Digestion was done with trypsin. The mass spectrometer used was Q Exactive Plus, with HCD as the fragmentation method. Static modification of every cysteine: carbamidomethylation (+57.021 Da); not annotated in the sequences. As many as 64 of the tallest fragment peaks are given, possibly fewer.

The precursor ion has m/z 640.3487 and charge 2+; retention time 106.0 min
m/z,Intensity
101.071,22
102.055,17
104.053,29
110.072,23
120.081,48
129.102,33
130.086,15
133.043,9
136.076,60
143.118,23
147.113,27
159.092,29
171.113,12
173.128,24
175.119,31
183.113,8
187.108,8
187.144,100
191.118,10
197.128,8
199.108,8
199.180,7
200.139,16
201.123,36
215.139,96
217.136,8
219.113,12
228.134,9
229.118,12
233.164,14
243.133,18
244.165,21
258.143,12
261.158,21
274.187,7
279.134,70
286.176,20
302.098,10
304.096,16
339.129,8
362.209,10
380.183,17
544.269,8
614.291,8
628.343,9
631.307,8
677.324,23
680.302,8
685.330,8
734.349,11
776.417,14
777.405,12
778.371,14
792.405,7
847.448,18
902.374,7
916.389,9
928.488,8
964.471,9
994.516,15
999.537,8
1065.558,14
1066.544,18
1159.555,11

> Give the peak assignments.
147.11 = y1; 261.16 = y2; 362.21 = y3; 776.42 = y7; 847.45 = y8; 994.52 = y9; 1065.56 = y10; 215.14 = b2; 286.18 = b3; 129.10 = y1-H2O; 130.09 = y1-NH3; 197.13 = b2-H2O; 187.14 = a2; 258.14 = int(ASV); 120.08 = imm F

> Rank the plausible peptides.
TLAFASVDLTNK, probability 0.99